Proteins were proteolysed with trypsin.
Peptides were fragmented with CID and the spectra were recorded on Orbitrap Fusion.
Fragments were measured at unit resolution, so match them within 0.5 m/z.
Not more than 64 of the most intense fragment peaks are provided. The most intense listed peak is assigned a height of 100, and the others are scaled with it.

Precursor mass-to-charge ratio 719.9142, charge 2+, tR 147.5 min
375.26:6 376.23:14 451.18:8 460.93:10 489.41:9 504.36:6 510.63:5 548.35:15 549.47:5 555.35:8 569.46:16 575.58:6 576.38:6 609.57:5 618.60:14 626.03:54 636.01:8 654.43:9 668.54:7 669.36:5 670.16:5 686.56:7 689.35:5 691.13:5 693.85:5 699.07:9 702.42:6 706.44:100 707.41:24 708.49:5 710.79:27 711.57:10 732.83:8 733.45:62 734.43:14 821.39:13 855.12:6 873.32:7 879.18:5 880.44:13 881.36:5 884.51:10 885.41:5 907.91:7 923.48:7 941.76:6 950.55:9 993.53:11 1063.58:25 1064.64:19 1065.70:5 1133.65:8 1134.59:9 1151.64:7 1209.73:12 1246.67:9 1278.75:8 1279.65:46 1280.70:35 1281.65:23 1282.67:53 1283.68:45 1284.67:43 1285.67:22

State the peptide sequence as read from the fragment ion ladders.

The neutral mass calculated from the precursor m/z 719.9142 and charge 2+ is 1437.814 Da.

y series, C-terminal residue first, counted from water plus a proton (19.018):
y 375.26: +356.24 = a gap, not read here
y 706.44: +331.18 = a gap, not read here
y 821.39: +114.95 = D
y 950.55: +129.16 = E
y 1063.58: +113.03 = L/I
End of the y ladder to MH+: 375.24 = A with the terminal +304.21

For the b series, read from the N-terminus and start from a proton (1.007):
b1 376.23: +375.22 = A with the terminal +304.21
b2 489.41: +113.18 = L/I
b4 733.45: +244.04 = possibly D + E, or F + P, or L/I + M, or M(+15.99) + P
b5 880.44: +146.99 = F
b6 993.53: +113.09 = L/I
b7 1064.64: +71.11 = A
b8 1151.64: +87.00 = S
From the last b ion to the whole peptide (MH+ - H2O): 269.17 = possibly L/I + R

What the steps support is [TMTpro]-ALEDFLAS[gap 269.17]; they leave the rest open. Any L could be I.

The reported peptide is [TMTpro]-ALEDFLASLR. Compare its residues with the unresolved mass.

269.17: LR, 269.185 by calculation
The peptide's calculated mass is 1437.815 Da.

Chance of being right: 99%
Ions assigned:
375.26	y3
706.44	y6
821.39	y7
950.55	y8
1063.58	y9
376.23	b1
489.41	b2
733.45	b4
880.44	b5
993.53	b6
1064.64	b7
1151.64	b8
689.35	y6-17
1133.65	b8-18
1246.67	b9-18
710.79	precursor-18^2+
707.41	y6 13C
734.43	b4 13C
881.36	b5 13C
1065.70	b7 13C